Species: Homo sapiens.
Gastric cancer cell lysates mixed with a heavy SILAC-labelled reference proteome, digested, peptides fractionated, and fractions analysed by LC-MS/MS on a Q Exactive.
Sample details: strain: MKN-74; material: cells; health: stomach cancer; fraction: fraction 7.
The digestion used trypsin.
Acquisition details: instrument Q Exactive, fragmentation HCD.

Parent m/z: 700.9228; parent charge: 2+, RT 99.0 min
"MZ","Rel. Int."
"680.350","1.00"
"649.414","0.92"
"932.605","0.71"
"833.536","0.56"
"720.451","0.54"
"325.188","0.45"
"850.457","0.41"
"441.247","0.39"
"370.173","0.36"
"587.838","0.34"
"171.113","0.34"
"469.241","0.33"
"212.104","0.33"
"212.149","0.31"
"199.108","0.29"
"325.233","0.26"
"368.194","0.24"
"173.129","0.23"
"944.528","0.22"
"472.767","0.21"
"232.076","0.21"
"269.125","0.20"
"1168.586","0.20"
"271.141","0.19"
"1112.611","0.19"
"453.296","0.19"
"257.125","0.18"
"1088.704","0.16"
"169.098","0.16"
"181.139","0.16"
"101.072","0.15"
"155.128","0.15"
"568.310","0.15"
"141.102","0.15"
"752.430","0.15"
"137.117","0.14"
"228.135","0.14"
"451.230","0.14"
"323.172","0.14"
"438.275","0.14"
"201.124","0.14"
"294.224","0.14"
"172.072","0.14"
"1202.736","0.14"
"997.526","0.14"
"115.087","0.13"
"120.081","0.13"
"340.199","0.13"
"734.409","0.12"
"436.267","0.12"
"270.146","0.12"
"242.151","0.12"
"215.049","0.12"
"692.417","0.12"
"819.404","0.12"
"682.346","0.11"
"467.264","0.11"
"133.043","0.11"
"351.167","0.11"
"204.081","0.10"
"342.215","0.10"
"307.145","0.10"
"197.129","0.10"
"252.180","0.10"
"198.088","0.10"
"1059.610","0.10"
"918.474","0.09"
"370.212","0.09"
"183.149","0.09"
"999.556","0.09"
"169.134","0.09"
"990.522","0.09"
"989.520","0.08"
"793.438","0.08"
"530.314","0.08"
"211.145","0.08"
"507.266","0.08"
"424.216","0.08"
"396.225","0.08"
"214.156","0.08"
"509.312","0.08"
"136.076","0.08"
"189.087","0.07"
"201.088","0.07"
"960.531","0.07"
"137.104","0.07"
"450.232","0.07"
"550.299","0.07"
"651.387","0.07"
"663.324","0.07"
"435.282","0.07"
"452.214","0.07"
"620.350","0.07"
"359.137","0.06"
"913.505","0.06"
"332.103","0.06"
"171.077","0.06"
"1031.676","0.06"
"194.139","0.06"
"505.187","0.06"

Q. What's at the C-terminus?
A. The residue is lysine (K).

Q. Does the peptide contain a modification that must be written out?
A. Modified: yes (a heavy SILAC label on K14).

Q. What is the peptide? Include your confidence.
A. TPNGVVLAPVQLGK[Label:13C(6)15N(2)] (0.99)

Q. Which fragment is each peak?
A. 101.07 [immonium Q] | 137.12 [y1-18] | 155.13 [y1] | 171.11 [a2] | 194.14 [y2-18] | 199.11 [b2] | 212.15 [y2] | 269.13 [int(PNG)] | 271.14 [int(NGV)] | 325.19 [int(PVQ)] | 325.23 [y3] | 368.19 [int(PNGV)] | 370.17 [b4] | 370.21 [int(NGVV)] | 396.23 [int(APVQ)] | 435.28 [y4-18] | 436.27 [y4-17] | 438.28 [int(PVQL)] | 441.25 [a5] | 451.23 [b5-18] | 452.21 [b5-17] | 453.30 [y4] | 467.26 [int(PNGVV)] | 469.24 [b5] | 550.30 [b6-18] | 568.31 [b6] | 649.41 [y6] | 720.45 [y7] | 752.43 [b8] | 833.54 [y8] | 932.61 [y9] | 1031.68 [y10] | 1088.70 [y11] | 1202.74 [y12]

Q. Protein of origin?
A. Cytoplasmic dynein 1 heavy chain 1 (DYNC1H1, Q14204), residues 2644 to 2657.

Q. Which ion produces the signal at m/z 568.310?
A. Peak m/z 568.310 -> b6: the first 6 residues (TPNGVV), charge 1+.